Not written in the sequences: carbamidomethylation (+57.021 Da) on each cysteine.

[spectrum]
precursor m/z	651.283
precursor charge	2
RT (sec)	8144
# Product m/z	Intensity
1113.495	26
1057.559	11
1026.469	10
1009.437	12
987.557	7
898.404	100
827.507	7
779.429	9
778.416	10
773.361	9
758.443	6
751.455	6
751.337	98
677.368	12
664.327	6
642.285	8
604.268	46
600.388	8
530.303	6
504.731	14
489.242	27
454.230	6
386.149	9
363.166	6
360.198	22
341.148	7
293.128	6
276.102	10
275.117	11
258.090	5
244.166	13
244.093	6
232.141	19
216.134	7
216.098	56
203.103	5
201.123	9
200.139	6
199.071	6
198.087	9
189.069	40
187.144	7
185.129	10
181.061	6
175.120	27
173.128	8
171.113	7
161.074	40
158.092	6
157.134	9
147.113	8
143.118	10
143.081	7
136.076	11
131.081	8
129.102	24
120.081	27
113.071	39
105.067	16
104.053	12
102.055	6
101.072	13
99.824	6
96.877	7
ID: GMSQFFDEQGR
Confidence: 0.99
Modified residues: none; Elemental formula: C55H80N16O19S; Monoisotopic mass: 1300.5506 Da; Cleavages seen: 9 of 10; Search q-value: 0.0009; Neutral mass: 1300.551 Da; Termini: one end was not made by the enzyme; Order not fixed by the main ion series: G1-M2
Peak labels:
ion	m/z
immonium Q	101.07
immonium E	102.06
immonium M	104.05
immonium F	120.08
y1-NH3	158.09
a2	161.07
y1	175.12
b2	189.07
int(SQ-H2O)	198.09
int(SQ)	216.10
y2	232.14
b3-H2O	258.09
b3	276.10
y3	360.20
int(SQF)	363.17
b4-H2O	386.15
y4	489.24
y8-H2O^2	504.73
y5	604.27
y6	751.34
y7	898.40
y8-NH3	1009.44
y8	1026.47
y9	1113.50

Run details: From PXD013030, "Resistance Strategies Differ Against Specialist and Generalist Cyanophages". Conditions of this sample: organism: Synechococcus; treatment: cyanophage infection. Proteolytic enzyme: trypsin. Data were collected with HCD fragmentation on Q Exactive.